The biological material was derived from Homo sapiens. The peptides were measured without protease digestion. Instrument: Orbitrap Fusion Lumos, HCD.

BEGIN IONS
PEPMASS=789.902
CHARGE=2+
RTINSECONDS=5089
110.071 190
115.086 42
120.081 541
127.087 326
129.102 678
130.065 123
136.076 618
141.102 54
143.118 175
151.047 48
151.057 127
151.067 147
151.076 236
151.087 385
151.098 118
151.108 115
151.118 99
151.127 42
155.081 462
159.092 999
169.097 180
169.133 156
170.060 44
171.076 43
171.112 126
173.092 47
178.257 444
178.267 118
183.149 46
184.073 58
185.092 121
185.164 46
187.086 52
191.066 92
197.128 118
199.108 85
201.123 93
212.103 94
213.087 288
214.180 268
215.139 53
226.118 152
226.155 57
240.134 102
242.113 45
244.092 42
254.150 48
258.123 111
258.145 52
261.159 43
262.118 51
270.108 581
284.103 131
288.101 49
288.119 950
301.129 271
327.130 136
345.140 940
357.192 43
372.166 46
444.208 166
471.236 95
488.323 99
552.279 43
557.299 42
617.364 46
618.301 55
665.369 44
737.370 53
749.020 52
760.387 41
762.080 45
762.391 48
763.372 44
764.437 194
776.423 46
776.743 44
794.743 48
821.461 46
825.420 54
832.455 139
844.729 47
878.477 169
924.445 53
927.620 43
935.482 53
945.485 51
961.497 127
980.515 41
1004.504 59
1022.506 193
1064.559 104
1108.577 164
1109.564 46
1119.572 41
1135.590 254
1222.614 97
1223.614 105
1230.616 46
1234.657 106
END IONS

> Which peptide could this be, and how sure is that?
VAWNFEKFLVGPDG
Conf.: 0.99

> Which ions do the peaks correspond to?
y2 191.07 | y3 288.12 | y4 345.14 | y5 444.21 | y8 832.46 | y9 961.50 | y11 1222.61 | b2 171.11 | b3 357.19 | b4 471.24 | b5 618.30 | b8 1022.51 | b9 1135.59 | b10 1234.66 | y3-H2O 270.11 | y4-H2O 327.13 | b8-H2O 1004.50 | a2 143.12 | GP-CO internal 127.09 | GP internal 155.08 | PD-CO internal 185.09 | PD internal 213.09 | EK-H2O internal 240.13 | VGP internal 254.15 | AW internal 258.12 | EK internal 258.15 | FL internal 261.16 | NF internal 262.12 | WN internal 301.13 | AWN internal 372.17 | KFLV internal 488.32 | FEKF internal 552.28 | Imm-F 120.08 | Imm-W 159.09 | y11 isotope 1223.61

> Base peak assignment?
The identity of the m/z 159.092 peak is Imm-W: the immonium ion of tryptophan.

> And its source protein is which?
Glutathione peroxidase 1 (GPX1, P07203), residues 160 to 173.